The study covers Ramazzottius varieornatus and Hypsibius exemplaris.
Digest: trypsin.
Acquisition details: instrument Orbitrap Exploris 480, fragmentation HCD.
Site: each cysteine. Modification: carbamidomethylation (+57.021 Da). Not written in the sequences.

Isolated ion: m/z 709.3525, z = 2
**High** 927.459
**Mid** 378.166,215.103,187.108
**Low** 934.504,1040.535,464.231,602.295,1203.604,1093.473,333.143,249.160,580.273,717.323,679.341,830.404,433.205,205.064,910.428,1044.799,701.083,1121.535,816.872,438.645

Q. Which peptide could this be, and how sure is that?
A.
* DVYIPLDYYTR | 99%

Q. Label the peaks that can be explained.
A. 187.108: a2 | 215.103: b2 | 378.166: b3 | 464.231: y7²⁺ | 602.295: y4 | 717.323: y5 | 830.404: y6 | 910.428: y7-NH3 | 927.459: y7 | 1040.535: y8 | 1203.604: y9

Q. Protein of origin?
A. RRM domain-containing protein (RvY_03243, A0A1D1UR54, Ramazzottius varieornatus), residues 51 to 61 (shared; other genes: 1).

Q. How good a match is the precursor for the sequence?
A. A theoretical m/z of 709.3535 puts the error at -1.5 ppm.